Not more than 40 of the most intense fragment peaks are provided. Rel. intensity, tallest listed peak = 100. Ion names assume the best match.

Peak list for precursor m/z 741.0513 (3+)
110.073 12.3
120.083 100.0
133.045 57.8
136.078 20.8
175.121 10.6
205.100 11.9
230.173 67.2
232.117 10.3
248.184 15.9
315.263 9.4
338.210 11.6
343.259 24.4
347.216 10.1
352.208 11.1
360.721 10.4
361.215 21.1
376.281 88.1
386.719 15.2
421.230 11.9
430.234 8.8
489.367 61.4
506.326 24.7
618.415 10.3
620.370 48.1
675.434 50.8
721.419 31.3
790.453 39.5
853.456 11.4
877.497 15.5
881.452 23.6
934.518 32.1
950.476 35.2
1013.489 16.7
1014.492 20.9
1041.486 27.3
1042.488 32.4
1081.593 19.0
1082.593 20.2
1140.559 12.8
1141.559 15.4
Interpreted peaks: y(1) +K(tmt) (376.281), y(2) +L (489.367), y(3) +E (618.415), y(4) +G (675.434), y(6) +SD (877.497), y(7) +G (934.518), y(8) +F (1081.593), b(1) +(tmt)-L (343.259), b(2) +Y (506.326), b(3) +N (620.370), b(4) +T (721.419), b(5) +C(cam) (881.452), b(6) +C(cam) (1041.486), b(7) +V (1140.559), a(1) (315.263), a(5) (853.456), a(6) (1013.489), internal FG (205.100), imm F (120.083), imm C(cam) (133.045), imm Y (136.078), whole tag (230.173), a(6) isotope (1014.492), b(6) isotope (1042.488), y(8) isotope (1082.593), b(7) isotope (1141.559)
Top hit: (tmt)-LYNTC(cam)C(cam)VFGSDGELK(tmt)
Confidence: 0.99
Modifications: a TMT 6/10/11-plex tag on the N-terminus, carbamidomethylation on C5, carbamidomethylation on C6 and a TMT 6/10/11-plex tag on K15
Calculated mass: 2220.0961 Da
Error: +16.2 ppm
Explained intensity: 79%
Residues the ladder does not order: S10-D11

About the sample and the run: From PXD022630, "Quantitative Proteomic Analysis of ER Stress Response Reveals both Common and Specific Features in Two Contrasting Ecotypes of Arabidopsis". The sample was prepared from Arabidopsis thaliana. Proteolysis: trypsin. How were the spectra acquired? On Q Exactive, using HCD.